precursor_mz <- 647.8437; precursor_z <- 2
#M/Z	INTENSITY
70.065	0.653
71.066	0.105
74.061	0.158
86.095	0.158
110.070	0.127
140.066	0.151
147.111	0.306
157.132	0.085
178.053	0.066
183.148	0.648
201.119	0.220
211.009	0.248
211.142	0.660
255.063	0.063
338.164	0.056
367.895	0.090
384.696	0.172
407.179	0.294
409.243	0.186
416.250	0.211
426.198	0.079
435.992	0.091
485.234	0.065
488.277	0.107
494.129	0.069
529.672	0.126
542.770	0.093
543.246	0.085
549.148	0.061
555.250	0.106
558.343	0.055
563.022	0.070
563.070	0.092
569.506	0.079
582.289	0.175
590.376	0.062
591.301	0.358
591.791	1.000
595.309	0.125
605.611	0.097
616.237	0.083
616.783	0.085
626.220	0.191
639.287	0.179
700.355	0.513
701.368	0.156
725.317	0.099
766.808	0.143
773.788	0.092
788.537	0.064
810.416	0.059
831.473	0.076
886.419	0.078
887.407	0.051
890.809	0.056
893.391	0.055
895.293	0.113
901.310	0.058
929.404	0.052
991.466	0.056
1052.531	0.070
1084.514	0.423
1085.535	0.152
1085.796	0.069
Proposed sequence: IPPTADPDALER (strong)
Intensity explained: 41%
Bonds covered: 5 of 11
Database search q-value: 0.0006
From protein: Peptidase M20 dimerisation domain-containing protein (L484_002939, W9R3V0)
Order taken from the database: P3-T4, A5-D6, P7-D8, A9-R12
Marked peaks: 70.065 (imm(P)); 74.061 (imm(T)); 86.095 (imm(L/I)); 183.148 (a2); 211.142 (b2); 409.243 (b4); 485.234 (y9-H2O^2); 488.277 (y4); 542.770 (y10^2); 582.289 (y11-H2O^2); 591.301 (y11^2); 595.309 (b6); 700.355 (y6); 886.419 (y8); 1084.514 (y10)

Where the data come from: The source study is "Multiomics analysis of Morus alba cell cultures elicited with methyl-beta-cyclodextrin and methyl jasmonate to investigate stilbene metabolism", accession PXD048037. The biological material was derived from Morus alba. Sample conditions: material: suspension culture cells; extract: total protein, phenol extraction, tryptic digest; time: 24 h. The protein sample was treated with trypsin for digestion. These are CID spectra acquired on 6550 iFunnel Q-TOF LC/MS.